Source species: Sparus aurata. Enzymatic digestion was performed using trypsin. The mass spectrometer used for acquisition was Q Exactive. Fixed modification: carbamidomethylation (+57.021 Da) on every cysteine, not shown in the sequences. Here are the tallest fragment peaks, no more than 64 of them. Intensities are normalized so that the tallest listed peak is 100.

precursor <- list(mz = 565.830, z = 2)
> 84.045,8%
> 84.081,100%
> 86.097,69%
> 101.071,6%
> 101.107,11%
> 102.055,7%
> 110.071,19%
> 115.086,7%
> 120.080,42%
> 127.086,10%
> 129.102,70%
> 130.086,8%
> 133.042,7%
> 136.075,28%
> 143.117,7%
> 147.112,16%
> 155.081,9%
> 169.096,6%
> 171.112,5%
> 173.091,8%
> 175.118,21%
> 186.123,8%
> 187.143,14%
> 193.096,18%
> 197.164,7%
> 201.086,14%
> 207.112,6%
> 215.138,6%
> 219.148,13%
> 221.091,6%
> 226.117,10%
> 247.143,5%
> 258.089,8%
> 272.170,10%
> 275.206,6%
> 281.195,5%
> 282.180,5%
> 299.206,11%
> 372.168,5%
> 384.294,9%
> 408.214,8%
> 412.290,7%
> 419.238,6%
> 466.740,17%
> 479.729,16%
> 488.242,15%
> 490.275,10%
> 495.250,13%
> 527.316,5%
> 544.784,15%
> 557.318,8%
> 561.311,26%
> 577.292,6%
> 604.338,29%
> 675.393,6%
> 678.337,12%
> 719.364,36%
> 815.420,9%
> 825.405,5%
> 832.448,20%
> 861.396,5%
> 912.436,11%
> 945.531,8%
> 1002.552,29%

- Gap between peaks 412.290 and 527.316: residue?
  Difference 115.026, in line with aspartate (D) (residue mass 115.027).

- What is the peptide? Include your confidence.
  - KGLIDGTTGLR (confidence 99%)

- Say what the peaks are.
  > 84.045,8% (n/a)
> 84.081,100% (immonium K-NH3)
> 86.097,69% (immonium L/I)
> 101.071,6% (n/a)
> 101.107,11% (a1)
> 102.055,7% (n/a)
> 110.071,19% (n/a)
> 115.086,7% (n/a)
> 120.080,42% (n/a)
> 127.086,10% (n/a)
> 129.102,70% (n/a)
> 130.086,8% (n/a)
> 133.042,7% (n/a)
> 136.075,28% (n/a)
> 143.117,7% (n/a)
> 147.112,16% (n/a)
> 155.081,9% (n/a)
> 169.096,6% (b2-NH3)
> 171.112,5% (n/a)
> 173.091,8% (n/a)
> 175.118,21% (y1)
> 186.123,8% (b2)
> 187.143,14% (n/a)
> 193.096,18% (n/a)
> 197.164,7% (n/a)
> 201.086,14% (n/a)
> 207.112,6% (n/a)
> 215.138,6% (n/a)
> 219.148,13% (n/a)
> 221.091,6% (n/a)
> 226.117,10% (n/a)
> 247.143,5% (n/a)
> 258.089,8% (n/a)
> 272.170,10% (n/a)
> 275.206,6% (n/a)
> 281.195,5% (b3-H2O)
> 282.180,5% (b3-NH3)
> 299.206,11% (b3)
> 372.168,5% (n/a)
> 384.294,9% (a4)
> 408.214,8% (y8-NH3 2+)
> 412.290,7% (b4)
> 419.238,6% (n/a)
> 466.740,17% (n/a)
> 479.729,16% (n/a)
> 488.242,15% (n/a)
> 490.275,10% (n/a)
> 495.250,13% (n/a)
> 527.316,5% (b5)
> 544.784,15% (n/a)
> 557.318,8% (prec-NH3 2+)
> 561.311,26% (n/a)
> 577.292,6% (n/a)
> 604.338,29% (y6)
> 675.393,6% (n/a)
> 678.337,12% (n/a)
> 719.364,36% (y7)
> 815.420,9% (y8-NH3)
> 825.405,5% (n/a)
> 832.448,20% (y8)
> 861.396,5% (n/a)
> 912.436,11% (n/a)
> 945.531,8% (y9)
> 1002.552,29% (y10)

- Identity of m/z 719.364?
  It is y7 at m/z 719.364: the last 7 residues (DGTTGLR), charge 1+.